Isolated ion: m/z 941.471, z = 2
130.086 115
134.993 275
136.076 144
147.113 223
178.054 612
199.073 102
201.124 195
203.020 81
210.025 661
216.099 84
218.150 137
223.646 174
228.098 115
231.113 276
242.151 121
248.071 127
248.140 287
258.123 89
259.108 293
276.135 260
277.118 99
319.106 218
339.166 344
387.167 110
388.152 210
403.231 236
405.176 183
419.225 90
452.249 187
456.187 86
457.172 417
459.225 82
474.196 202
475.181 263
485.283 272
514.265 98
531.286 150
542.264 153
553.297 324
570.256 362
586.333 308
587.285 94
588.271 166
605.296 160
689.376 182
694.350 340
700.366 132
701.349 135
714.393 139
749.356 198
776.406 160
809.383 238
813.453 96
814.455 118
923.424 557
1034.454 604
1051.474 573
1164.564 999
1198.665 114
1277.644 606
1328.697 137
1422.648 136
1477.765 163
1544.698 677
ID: QFESLLLQNDYQNAAK 0.99
Mods: none
Elemental formula: C83H128N22O28
Intensity explained: 53%
Taxon: Saccharomyces cerevisiae
Order not shown by the fragments: Q1-F2, S4-L5, N13-A14
What each peak is: 130.086 [y1-NH3], 136.076 [Y immonium], 147.113 [y1], 201.124 [y2-NH3], 218.150 [y2], 242.151 [int LQ], 248.140 [a2], 258.123 [b2-H2O], 259.108 [b2-NH3], 276.135 [b2], 277.118 [int FE], 387.167 [b3-H2O], 388.152 [b3-NH3], 403.231 [y4], 405.176 [b3], 474.196 [b4-H2O], 475.181 [b4-NH3], 514.265 [y5-NH3], 531.286 [y5], 587.285 [b5-H2O], 588.271 [b5-NH3], 605.296 [b5], 694.350 [y6], 700.366 [b6-H2O], 701.349 [b6-NH3], 809.383 [y7], 813.453 [b7-H2O], 923.424 [y8], 1034.454 [y9-NH3], 1051.474 [y9], 1164.564 [y10], 1277.644 [y11], 1477.765 [y13]

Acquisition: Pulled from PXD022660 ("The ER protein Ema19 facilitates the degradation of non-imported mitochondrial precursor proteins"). Organisms in this study: Chlamydomonas reinhardtii and Saccharomyces cerevisiae. Recorded for this sample: material: cell lysate; medium: full medium with 2% glucose; extract: GFP-Trap co-immunoprecipitation, on-bead tryptic digest. The sample was digested using trypsin. MS instrument: Q Exactive HF. Where isotope peaks gave a fragment's charge, it was converted to its singly charged m/z.